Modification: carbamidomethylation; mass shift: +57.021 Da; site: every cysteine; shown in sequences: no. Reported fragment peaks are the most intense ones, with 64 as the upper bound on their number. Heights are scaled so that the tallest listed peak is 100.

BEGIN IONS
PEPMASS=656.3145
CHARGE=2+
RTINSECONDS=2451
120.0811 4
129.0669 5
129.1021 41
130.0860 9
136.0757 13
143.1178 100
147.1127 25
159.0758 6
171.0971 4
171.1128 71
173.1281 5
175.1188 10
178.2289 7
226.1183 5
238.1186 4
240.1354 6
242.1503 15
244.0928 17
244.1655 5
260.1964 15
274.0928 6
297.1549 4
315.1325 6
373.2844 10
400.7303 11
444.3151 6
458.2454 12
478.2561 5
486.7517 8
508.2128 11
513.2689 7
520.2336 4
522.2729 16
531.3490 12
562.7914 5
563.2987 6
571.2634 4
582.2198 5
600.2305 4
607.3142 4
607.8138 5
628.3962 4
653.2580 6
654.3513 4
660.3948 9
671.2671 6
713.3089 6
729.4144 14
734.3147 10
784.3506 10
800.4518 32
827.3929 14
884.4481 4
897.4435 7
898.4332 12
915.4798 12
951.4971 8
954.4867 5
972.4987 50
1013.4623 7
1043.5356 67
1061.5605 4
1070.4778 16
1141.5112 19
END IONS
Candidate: AVAGDAS(ph)ESALLK 0.99
Chemical formula: C52H91N14O23P
Bond coverage: 11 of 12
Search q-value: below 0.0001
Order not fixed by the main ion series: A1-V2
Ions assigned: internal-AG (129.0669) | y1-H2O (129.1021) | y1-NH3 (130.0860) | a2 (143.1178) | y1 (147.1127) | internal-SA (159.0758) | b2 (171.1128) | b3 (242.1503) | internal-AGD (244.0928) | y2 (260.1964) | internal-AGDA (315.1325) | y3 (373.2844) | y8-H3PO4^2+ (400.7303) | y4 (444.3151) | y9-H3PO4^2+ (458.2454) | y10-H3PO4^2+ (486.7517) | y11-H3PO4^2+ (522.2729) | y5 (531.3490) | y11^2+ (571.2634) | p-H3PO4^2+ (607.3142) | p-H3PO4^2+ M+1 (607.8138) | y6 (660.3948) | y7-H3PO4 (729.4144) | y8-H3PO4 (800.4518) | y7 (827.3929) | y8 (898.4332) | y9-H3PO4 (915.4798) | y10-H3PO4 (972.4987) | y9 (1013.4623) | y11-H3PO4 (1043.5356) | y10 (1070.4778) | y11 (1141.5112)

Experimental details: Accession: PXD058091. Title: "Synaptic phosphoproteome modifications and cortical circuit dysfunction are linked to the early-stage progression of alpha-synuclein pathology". This one is from Mus musculus. Experimental condition: strain: C57; material: sensorimotor cortex homogenate; treatment: monomeric alpha-synuclein (control); time: 3 months post-injection; extract: phosphopeptide enrichment (PolyMAC). Proteolysis: trypsin. Fragmentation: HCD; instrument: Orbitrap Fusion Lumos.